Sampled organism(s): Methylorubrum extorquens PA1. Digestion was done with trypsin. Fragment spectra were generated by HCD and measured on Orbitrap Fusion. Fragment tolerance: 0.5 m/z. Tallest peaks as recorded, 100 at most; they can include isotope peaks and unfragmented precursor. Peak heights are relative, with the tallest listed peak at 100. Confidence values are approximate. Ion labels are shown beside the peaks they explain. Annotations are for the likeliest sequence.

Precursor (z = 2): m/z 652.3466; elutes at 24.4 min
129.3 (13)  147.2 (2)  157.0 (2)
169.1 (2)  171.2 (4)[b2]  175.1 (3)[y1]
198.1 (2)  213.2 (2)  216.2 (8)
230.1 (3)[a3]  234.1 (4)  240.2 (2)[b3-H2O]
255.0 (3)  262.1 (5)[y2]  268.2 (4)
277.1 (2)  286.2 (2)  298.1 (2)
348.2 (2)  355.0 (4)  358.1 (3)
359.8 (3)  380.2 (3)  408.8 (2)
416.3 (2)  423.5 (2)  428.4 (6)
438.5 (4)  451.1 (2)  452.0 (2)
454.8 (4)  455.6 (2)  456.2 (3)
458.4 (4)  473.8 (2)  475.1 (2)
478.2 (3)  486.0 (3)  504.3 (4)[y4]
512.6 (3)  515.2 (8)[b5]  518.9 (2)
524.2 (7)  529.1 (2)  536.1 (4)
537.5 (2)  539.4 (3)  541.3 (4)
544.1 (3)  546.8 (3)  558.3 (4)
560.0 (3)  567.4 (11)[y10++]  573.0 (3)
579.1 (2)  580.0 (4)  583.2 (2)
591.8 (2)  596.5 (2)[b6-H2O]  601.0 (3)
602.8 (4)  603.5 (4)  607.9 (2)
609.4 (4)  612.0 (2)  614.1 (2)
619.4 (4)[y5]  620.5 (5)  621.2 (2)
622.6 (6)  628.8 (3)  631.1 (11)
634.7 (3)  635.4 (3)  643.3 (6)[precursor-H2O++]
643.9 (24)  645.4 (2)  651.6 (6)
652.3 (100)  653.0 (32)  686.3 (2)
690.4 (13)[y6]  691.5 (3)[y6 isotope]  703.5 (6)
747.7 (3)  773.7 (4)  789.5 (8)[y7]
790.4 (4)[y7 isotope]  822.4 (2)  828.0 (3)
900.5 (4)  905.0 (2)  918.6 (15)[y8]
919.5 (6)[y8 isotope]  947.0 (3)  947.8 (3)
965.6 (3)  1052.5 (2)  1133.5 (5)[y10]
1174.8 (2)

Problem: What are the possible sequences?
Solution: VASKEVADLESR
Certainty: 99%